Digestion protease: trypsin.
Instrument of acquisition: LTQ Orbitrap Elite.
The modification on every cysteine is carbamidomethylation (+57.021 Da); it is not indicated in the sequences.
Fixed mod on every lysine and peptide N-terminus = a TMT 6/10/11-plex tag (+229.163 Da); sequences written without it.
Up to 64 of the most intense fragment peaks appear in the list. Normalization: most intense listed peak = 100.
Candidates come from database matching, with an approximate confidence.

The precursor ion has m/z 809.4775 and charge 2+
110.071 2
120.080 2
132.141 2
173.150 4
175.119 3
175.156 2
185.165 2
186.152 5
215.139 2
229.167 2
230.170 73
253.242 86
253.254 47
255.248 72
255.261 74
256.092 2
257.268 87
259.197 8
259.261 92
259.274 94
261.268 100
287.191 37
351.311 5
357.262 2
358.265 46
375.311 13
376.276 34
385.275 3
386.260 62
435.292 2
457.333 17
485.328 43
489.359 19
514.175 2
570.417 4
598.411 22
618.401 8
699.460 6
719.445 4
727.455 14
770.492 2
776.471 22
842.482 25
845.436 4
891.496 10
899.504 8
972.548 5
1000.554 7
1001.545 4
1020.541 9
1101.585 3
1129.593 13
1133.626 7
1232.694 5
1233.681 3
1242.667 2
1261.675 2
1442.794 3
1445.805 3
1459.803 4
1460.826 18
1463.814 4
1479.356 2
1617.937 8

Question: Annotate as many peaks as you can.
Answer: 230.170 -> tag ion, 259.197 -> a1, 287.191 -> b1, 358.265 -> a2, 376.276 -> y1, 386.260 -> b2, 457.333 -> a3, 485.328 -> b3, 489.359 -> y2, 570.417 -> a4, 598.411 -> b4, 618.401 -> y3, 699.460 -> a5, 719.445 -> y4, 727.455 -> b5, 776.471 -> y5, 842.482 -> b6, 891.496 -> y6, 899.504 -> b7, 1000.554 -> b8, 1020.541 -> y7, 1129.593 -> b9, 1133.626 -> y8, 1232.694 -> y9, 1242.667 -> b10, 1617.937 -> precursor

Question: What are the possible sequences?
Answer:
- GVVLEDGTEIK - confident, 99%

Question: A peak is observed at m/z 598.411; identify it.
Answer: It is b4 at m/z 598.411: the first 4 residues (GVVL), charge 1+.

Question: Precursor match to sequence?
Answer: The calculated m/z is 809.4768, so the error is +0.8 ppm.

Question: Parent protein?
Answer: Pyridine nucleotide-disulfide oxidoreductase domain-containing protein 2 (MGAL_10B050469, A0A8B6HIQ6), residues 328 to 338.

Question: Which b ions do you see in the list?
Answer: b1, b2, b3, b4, b5, b6, b7, b8, b9 and b10.